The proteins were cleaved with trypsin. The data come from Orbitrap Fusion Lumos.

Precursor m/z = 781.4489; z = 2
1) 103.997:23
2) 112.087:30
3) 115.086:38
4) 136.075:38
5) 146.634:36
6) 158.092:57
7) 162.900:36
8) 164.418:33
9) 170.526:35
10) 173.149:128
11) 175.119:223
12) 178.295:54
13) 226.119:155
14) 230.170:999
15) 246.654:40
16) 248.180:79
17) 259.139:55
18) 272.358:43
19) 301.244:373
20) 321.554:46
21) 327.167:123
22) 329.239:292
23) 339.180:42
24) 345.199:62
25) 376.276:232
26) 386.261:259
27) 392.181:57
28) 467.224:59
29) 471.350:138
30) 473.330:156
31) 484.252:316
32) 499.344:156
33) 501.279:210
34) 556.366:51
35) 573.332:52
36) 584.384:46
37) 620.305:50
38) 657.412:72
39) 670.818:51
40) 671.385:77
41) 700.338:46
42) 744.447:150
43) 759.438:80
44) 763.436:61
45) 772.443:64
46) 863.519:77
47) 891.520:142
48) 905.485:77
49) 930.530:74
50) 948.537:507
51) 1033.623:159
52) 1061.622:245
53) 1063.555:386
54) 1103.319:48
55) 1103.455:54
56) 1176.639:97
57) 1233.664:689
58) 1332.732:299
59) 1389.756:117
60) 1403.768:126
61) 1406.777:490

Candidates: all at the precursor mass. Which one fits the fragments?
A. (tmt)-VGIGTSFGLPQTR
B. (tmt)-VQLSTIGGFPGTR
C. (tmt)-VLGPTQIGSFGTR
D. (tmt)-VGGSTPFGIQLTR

Candidate A: (tmt)-VGIGTSFGLPQTR.

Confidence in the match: secure
What each peak is:
immonium R-NH3 112.087
y1-NH3+ 158.092
y1+ 175.119
internal PQ 226.119
intact tag 230.170
y2-NH3+ 259.139
a1+ 301.244
internal PQT 327.167
b1+ 329.239
b2+ 386.261
a3+ 471.350
y4-NH3+ 484.252
b3+ 499.344
y4+ 501.279
b4+ 556.366
b5+ 657.412
y6+ 671.385
b6+ 744.447
prec-H2O++ 772.443
a7+ 863.519
b7+ 891.520
y8+ 905.485
b8-H2O+ 930.530
b8+ 948.537
a9+ 1033.623
b9+ 1061.622
y10+ 1063.555
y11+ 1176.639
y12+ 1233.664